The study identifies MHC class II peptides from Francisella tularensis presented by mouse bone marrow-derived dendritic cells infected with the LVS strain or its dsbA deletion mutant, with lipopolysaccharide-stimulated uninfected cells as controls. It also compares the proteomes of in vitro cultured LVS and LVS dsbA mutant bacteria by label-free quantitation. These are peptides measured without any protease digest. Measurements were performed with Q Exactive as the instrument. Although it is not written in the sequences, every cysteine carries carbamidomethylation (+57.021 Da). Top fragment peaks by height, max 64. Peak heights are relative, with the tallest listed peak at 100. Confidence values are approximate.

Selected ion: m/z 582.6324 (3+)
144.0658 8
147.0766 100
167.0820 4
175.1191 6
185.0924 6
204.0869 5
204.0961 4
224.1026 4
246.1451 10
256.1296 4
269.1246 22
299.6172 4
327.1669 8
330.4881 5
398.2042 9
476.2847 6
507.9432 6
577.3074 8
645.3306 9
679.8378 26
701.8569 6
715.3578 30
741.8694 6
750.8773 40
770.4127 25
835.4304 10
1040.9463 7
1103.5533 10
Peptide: KTGQEYKPGNPSAAAVQ [90%]
PTMs: none; Share of listed intensity explained: 74%; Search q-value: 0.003
Marked peaks: y1 at 147.0766; int(PS-H2O) at 167.0820; int(PS) at 185.0924; y2 at 246.1451; int(PSA) at 256.1296; int(PGN) at 269.1246; int(PSAA) at 327.1669; b4-NH3 at 398.2042; b13++ at 679.8378; b14++ at 715.3578; b15-H2O++ at 741.8694; b15++ at 750.8773; b7 at 835.4304; b10 at 1103.5533